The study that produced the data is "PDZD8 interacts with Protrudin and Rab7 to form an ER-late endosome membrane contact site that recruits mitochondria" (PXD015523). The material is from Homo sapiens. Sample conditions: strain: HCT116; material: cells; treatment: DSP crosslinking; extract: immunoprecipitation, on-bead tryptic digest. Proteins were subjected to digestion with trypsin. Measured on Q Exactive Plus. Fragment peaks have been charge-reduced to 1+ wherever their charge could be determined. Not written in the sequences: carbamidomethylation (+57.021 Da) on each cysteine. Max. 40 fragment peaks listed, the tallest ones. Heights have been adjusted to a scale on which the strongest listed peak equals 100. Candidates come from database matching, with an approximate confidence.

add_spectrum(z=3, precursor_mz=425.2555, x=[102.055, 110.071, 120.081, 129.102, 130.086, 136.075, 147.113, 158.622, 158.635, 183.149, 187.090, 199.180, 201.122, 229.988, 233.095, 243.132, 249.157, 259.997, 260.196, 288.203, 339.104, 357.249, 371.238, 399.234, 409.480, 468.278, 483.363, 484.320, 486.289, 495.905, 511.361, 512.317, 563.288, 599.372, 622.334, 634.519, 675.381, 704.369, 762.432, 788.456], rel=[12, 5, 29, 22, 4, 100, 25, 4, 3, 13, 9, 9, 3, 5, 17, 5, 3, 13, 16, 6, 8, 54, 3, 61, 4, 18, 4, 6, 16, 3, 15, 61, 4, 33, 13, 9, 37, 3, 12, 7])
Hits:
- RLEIYLEPLK | 0.99
PTMs: none | Explained intensity: 73% | Backbone bonds with an ion: 7 of 9 | Order not fixed by the main ion series: R1-E3
What each peak is: 136.075 (immonium Y), 399.234 (b3), 512.317 (b4), 357.249 (y3), 675.381 (b5), 599.372 (y5), 147.113 (y1), 129.102 (y1-H2O), 468.278 (y4-H2O), 260.196 (y2), 486.289 (y4), 762.432 (y6), 102.055 (immonium E), 788.456 (b6), 484.320 (a4), 243.132 (internal-LE), 130.086 (y1-NH3), 371.238 (a3)